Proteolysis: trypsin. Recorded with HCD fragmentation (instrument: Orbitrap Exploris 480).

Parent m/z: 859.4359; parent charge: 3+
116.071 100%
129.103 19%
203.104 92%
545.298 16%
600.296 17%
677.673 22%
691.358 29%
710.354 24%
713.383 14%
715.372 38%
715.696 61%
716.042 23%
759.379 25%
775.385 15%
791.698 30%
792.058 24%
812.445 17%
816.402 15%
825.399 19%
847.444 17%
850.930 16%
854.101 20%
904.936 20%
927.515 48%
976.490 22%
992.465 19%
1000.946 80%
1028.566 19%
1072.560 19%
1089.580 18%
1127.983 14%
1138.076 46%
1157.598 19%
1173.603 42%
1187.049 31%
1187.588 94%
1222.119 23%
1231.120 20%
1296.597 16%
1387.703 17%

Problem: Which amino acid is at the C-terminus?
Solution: That is proline (P).

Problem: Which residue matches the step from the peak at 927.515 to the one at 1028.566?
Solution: The two peaks differ by 101.051; this matches threonine (T), residue mass 101.048.

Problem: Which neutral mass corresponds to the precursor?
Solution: The calculation (m/z − 1.00728) × 3 returns 2575.286 Da.

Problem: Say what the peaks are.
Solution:
m/z 116.071: y1+
m/z 203.104: y2+
m/z 927.515: y8+
m/z 1028.566: y9+
m/z 1157.598: y10+
m/z 691.358: b5+
m/z 847.444: b7+
m/z 976.490: b8+
m/z 1089.580: b9+
m/z 545.298: b9++
m/z 710.354: b13++
m/z 825.399: b15++
m/z 1072.560: b19++
m/z 1138.076: b20++
m/z 1187.588: b21++
m/z 1231.120: b22++
m/z 812.445: y7-H2O+
m/z 992.465: y19-NH3++
m/z 1173.603: b10-NH3+
m/z 816.402: b15-H2O++
m/z 1222.119: b22-H2O++

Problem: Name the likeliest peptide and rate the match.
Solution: RYKQDGVELTGGDETPQRLMVSP, 99%

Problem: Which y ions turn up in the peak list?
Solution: y1, y2, y8, y9 and y10.

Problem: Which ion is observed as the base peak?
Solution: The annotation at m/z 116.071 is y1+, which stands for the last residue (P), charge 1+.

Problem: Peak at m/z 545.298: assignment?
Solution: m/z 545.298: b9++, the first 9 residues (RYKQDGVEL), charge 2+.